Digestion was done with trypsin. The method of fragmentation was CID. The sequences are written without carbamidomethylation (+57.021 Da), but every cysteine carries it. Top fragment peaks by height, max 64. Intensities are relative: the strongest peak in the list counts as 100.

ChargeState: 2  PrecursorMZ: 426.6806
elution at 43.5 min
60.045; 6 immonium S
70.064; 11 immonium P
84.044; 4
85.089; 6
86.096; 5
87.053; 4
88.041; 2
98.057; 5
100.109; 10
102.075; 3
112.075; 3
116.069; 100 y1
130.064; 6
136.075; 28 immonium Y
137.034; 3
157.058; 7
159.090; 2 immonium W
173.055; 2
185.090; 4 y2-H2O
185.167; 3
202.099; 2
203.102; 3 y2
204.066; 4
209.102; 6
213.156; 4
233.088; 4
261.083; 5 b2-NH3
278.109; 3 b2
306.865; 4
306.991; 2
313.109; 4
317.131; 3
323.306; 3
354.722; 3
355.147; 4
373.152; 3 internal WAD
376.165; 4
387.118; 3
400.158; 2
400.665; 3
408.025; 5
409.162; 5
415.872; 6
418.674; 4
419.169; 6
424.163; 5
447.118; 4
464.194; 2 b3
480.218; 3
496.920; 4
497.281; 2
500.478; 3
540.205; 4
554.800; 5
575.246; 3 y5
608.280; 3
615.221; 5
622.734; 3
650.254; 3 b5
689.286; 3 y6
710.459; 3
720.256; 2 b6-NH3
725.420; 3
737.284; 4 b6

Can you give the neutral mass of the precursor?
851.347 Da, calculated as (m/z − 1.00728) × 2.

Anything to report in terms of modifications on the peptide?
None.

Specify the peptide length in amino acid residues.
7 residues long.

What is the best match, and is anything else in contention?
1. YNWADSP 0.95

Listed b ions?
b2, b3, b5 and b6.

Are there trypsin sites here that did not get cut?
Count: 0.

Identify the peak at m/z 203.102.
m/z 203.102 is y2: the last 2 residues (SP), charge 1+.